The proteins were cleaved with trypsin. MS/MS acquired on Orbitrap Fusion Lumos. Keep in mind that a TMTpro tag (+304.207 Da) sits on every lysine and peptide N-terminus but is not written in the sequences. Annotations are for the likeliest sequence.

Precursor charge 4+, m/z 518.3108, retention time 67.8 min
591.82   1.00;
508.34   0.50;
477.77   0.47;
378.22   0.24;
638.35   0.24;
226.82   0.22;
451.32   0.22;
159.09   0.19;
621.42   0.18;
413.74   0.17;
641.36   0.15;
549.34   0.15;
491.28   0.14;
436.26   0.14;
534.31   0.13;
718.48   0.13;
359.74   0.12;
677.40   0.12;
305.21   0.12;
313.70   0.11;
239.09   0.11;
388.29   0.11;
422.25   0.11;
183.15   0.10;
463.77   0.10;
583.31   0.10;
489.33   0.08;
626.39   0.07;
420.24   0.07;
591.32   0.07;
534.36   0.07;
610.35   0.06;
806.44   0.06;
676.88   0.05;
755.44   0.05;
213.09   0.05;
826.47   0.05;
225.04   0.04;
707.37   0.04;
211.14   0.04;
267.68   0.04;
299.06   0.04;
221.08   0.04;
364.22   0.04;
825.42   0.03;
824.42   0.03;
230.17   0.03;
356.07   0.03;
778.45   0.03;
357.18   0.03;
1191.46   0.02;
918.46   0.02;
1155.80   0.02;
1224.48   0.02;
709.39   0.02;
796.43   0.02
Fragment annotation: 451.32 y1 +K, 508.34 y2 +G, 621.42 y3 +L, 718.48 y4 +P, 359.74 y4^2, 489.33 b2 +LA, 626.39 b3 +H, 313.70 b3^2, 755.44 b4 +E, 378.22 b4^2, 826.47 b5 +A, 413.74 b5^2, 477.77 b6^2 +Q, 534.31 b7^2 +L, 591.82 b8^2 +D, 641.36 b9^2 +V, 676.88 b10^2 +A, 583.31 b8-NH3^2, 183.15 internal PL-CO, 211.14 internal PL, 357.18 internal QLD, 305.21 whole tag
Suggested sequence: LAHEAQLDVAPLGK (confident, 99%)
Mods: only the fixed ones
Formula: C81[13C]14H158N20[15N]4O26
Calculated monoisotopic mass: 2069.2130 Da
Precursor mass error: +0.5 ppm
Bonds covered: 12 of 13
Precursor neutral mass: 2069.214 Da